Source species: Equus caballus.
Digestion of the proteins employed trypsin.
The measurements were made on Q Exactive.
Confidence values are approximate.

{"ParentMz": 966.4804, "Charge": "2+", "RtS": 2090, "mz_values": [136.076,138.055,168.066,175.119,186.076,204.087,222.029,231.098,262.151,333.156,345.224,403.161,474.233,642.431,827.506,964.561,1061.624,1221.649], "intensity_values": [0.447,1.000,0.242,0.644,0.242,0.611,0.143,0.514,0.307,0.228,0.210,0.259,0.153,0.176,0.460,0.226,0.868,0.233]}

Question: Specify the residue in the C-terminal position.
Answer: It is arginine (R).

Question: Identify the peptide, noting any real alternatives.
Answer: QGFSYQC(+57.02)PHGQVVVAVR (confident, 99%)

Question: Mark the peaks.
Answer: y(1) +R at 175.119; y(3) +AV at 345.224; y(6) +VVV at 642.431; y(8) +GQ at 827.506; y(9) +H at 964.561; y(10) +P at 1061.624; y(11) +C(+57.02) at 1221.649; b(3) +QGF at 333.156; b(4)-NH3 at 403.161; immonium Y at 136.076

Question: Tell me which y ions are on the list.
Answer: y1, y3, y6, y8, y9, y10 and y11.

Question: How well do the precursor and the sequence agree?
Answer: Referenced to the computed m/z of 966.4809, the error is -0.5 ppm.